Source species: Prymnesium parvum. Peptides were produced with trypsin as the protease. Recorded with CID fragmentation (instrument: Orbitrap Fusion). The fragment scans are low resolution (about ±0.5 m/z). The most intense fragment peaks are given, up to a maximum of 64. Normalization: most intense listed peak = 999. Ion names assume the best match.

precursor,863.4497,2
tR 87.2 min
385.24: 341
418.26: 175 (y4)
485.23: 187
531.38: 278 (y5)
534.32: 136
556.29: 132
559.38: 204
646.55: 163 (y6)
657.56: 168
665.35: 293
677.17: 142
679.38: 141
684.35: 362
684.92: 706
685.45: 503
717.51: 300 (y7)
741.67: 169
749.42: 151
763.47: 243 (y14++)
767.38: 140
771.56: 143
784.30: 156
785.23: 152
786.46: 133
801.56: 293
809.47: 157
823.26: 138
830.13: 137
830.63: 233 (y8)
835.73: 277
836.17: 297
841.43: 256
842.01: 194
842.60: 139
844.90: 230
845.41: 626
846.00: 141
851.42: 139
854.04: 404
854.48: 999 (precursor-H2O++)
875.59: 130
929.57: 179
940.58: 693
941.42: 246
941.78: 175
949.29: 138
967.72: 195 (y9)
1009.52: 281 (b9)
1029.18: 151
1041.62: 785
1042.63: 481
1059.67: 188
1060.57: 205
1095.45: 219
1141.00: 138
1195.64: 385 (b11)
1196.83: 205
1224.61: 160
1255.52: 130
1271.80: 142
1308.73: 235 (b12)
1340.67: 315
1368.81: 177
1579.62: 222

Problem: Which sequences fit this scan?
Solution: SLEAETQHLADLSALK (confidence 99%)

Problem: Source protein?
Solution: ACB domain-containing protein (AB1Y20_017153, A0AB34IBQ0), residues 263 to 278.

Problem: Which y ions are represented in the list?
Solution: y4, y5, y6, y7, y8, y9 and y14.

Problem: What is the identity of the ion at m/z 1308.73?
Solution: m/z 1308.73 corresponds to b12, i.e. the first 12 residues (SLEAETQHLADL), charge 1+.

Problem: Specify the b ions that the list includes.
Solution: b9, b11 and b12.